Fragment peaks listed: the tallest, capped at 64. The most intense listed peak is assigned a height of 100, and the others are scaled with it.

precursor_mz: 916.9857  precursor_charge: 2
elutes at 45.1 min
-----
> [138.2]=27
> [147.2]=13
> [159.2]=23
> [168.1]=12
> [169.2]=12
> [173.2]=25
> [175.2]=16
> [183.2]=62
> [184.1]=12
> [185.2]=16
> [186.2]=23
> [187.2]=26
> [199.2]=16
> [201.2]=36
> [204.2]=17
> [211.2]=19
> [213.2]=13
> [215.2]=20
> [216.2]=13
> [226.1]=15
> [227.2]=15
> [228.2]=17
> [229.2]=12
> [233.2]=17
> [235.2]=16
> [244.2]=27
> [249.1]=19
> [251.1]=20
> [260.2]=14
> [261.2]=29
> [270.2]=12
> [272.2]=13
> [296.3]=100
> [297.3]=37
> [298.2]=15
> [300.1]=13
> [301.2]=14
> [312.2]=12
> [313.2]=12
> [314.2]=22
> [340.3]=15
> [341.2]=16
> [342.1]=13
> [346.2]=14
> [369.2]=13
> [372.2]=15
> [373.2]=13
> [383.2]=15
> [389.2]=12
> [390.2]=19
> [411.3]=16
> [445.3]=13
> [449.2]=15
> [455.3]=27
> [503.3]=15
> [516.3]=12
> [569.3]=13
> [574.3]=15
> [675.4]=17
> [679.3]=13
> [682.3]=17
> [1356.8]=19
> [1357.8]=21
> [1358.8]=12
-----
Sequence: VTLYPLEDNITAIENK, near certain, 99%
Precursor mass error: +0.1 ppm | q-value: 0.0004 | Source protein: Metaxin-1 (LOC551902, A0A7M7MUM3) | Protein positions: 150-165 | Observed mass: 1831.957 Da | Specificity: one end was not made by the enzyme | Residues the ladder does not order: V1-T2, P5-I10, T11-A12
Explained peaks:
-----
> [138.2]=27 unknown
> [147.2]=13 y1
> [159.2]=23 unknown
> [168.1]=12 unknown
> [169.2]=12 unknown
> [173.2]=25 a2
> [175.2]=16 unknown
> [183.2]=62 b2-H2O
> [184.1]=12 unknown
> [185.2]=16 unknown
> [186.2]=23 unknown
> [187.2]=26 unknown
> [199.2]=16 unknown
> [201.2]=36 b2
> [204.2]=17 unknown
> [211.2]=19 unknown
> [213.2]=13 unknown
> [215.2]=20 unknown
> [216.2]=13 unknown
> [226.1]=15 unknown
> [227.2]=15 unknown
> [228.2]=17 unknown
> [229.2]=12 unknown
> [233.2]=17 unknown
> [235.2]=16 unknown
> [244.2]=27 y2-NH3
> [249.1]=19 unknown
> [251.1]=20 unknown
> [260.2]=14 unknown
> [261.2]=29 y2
> [270.2]=12 unknown
> [272.2]=13 unknown
> [296.3]=100 b3-H2O
> [297.3]=37 unknown
> [298.2]=15 unknown
> [300.1]=13 unknown
> [301.2]=14 unknown
> [312.2]=12 unknown
> [313.2]=12 unknown
> [314.2]=22 b3
> [340.3]=15 unknown
> [341.2]=16 unknown
> [342.1]=13 unknown
> [346.2]=14 unknown
> [369.2]=13 unknown
> [372.2]=15 y3-H2O
> [373.2]=13 unknown
> [383.2]=15 unknown
> [389.2]=12 unknown
> [390.2]=19 y3
> [411.3]=16 unknown
> [445.3]=13 unknown
> [449.2]=15 a4
> [455.3]=27 unknown
> [503.3]=15 y4
> [516.3]=12 unknown
> [569.3]=13 unknown
> [574.3]=15 y5 or b5
> [675.4]=17 y6
> [679.3]=13 unknown
> [682.3]=17 unknown
> [1356.8]=19 y12
> [1357.8]=21 unknown
> [1358.8]=12 unknown
-----

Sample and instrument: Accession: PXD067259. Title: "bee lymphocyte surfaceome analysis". Sample source (organism): Apis mellifera. Digestion protease: trypsin. Which instrument and fragmentation? Orbitrap Exploris 240 and HCD. Expect fragment mass errors of up to 0.5 m/z.